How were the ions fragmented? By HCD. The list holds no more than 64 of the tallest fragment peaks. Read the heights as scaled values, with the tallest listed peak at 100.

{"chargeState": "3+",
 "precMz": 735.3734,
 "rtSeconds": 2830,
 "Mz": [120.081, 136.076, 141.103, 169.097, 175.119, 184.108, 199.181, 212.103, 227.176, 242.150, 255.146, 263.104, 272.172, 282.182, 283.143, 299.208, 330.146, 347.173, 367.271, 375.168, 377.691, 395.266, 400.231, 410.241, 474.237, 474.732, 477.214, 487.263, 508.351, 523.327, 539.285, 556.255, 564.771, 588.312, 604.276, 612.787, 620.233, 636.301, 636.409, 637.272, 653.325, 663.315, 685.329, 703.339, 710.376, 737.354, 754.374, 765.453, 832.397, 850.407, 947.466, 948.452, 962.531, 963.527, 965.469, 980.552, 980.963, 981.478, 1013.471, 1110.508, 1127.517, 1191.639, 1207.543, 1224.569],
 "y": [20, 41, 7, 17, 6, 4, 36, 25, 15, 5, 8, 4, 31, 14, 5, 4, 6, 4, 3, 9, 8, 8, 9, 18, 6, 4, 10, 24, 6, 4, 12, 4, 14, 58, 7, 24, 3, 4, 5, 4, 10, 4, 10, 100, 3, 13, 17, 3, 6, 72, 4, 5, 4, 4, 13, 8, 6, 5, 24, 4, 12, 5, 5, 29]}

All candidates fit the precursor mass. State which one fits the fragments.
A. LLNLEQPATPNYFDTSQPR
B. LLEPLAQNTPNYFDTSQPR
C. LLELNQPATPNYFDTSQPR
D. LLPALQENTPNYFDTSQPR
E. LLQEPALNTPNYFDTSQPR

D, LLPALQENTPNYFDTSQPR.

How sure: confident
Fragment matches: 120.081 -> immonium F, 136.076 -> immonium Y, 141.103 -> int PA-CO, 169.097 -> int PA, 175.119 -> y_1, 184.108 -> int PN-CO, 199.181 -> a_2, 212.103 -> int PN, 227.176 -> b_2, 242.150 -> int LQ, 255.146 -> y_2-NH3, 263.104 -> int FD, 272.172 -> y_2, 282.182 -> int LPA, 367.271 -> a_4, 375.168 -> int PNY, 395.266 -> b_4, 400.231 -> y_3, 410.241 -> int PALQ, 487.263 -> y_4, 508.351 -> b_5, 539.285 -> int PALQE, 588.312 -> y_5, 604.276 -> y_10-NH3^2, 612.787 -> y_10^2, 636.409 -> b_6, 653.325 -> int PALQEN, 663.315 -> y_11^2, 685.329 -> y_6-H2O, 703.339 -> y_6, 765.453 -> b_7, 832.397 -> y_7-H2O, 850.407 -> y_7, 962.531 -> b_9-H2O, 963.527 -> b_9-H2O M+1, 980.552 -> b_9, 980.963 -> y_17-NH3^2, 1013.471 -> y_8, 1127.517 -> y_9, 1191.639 -> b_11, 1207.543 -> y_10-NH3, 1224.569 -> y_10